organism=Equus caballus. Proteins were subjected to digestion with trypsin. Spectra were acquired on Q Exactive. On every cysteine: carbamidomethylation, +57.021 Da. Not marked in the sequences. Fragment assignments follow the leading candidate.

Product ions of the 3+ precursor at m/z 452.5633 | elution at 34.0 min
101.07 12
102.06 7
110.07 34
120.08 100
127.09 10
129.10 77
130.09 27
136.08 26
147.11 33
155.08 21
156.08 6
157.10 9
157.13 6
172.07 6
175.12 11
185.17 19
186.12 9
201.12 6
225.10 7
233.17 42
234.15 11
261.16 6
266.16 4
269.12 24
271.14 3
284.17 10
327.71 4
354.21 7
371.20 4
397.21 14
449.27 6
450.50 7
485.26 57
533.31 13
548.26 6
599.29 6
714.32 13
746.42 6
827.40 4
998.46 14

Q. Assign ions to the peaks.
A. 147.11 y1+, 284.17 y2+, 371.20 y3+, 599.29 y5+, 714.32 y6+, 827.40 y7+, 998.46 y9+, 548.26 y10++, 261.16 b2+, 129.10 y1-H2O+, 130.09 y1-NH3+, 266.16 y2-H2O+, 233.17 a2+, 127.09 int. PG-CO, 155.08 int. PG, 172.07 int. GN, 225.10 int. SH, 269.12 int. PGN, 110.07 immonium H, 120.08 immonium F

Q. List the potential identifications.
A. IFPGNLDNNSHK
Estimated confidence: 99%

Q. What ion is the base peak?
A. The peak at m/z 120.08 belongs to immonium F, i.e. the immonium ion of phenylalanine.

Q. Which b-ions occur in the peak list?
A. b2.

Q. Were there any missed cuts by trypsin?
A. None.

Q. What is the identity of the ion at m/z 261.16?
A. m/z 261.16 is due to b2+, that is, the first 2 residues (IF), charge 1+.